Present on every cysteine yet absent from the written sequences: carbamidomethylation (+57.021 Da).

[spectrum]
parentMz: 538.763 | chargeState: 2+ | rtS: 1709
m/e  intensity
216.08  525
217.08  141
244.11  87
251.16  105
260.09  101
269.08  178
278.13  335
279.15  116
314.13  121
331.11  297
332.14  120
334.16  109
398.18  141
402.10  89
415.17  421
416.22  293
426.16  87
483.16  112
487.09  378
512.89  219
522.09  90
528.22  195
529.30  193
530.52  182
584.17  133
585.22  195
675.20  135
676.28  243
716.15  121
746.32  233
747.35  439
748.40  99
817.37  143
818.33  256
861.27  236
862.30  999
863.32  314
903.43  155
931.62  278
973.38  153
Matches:
#1 SQDAFLHMK (confident, 99%)
Chemical formula: C47H73N13O14S; Calculated monoisotopic mass: 1075.5121 Da; Explained intensity: 32%; Backbone bonds with an ion: 6 of 8; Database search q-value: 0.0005; Protein match: Quinol oxidase subunit 1 (qoxB, P34956); Location: 557-565; Taxon: Bacillus subtilis; Neutral mass: 1075.511 Da; Stretches of unproven order: S1-Q2, M8-K9
Assigned peaks: 278.13 -> y2; 415.17 -> y3; 528.22 -> y4; 675.20 -> y5; 746.32 -> y6; 861.27 -> y7; 216.08 -> b2; 331.11 -> b3; 402.10 -> b4; 260.09 -> y2-H2O; 398.18 -> y3-NH3; 314.13 -> b3-NH3

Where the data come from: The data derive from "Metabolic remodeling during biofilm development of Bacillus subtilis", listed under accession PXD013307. The sample was sourced from Bacillus subtilis subsp. subtilis NCIB 3610 = ATCC 6051 = DSM 10. Sample conditions: strain: NCIB 3610; material: pellicle biofilm cells; time: 32 h. The proteins were cleaved with trypsin. Fragmented using HCD. Expect fragment mass errors of up to 0.5 m/z.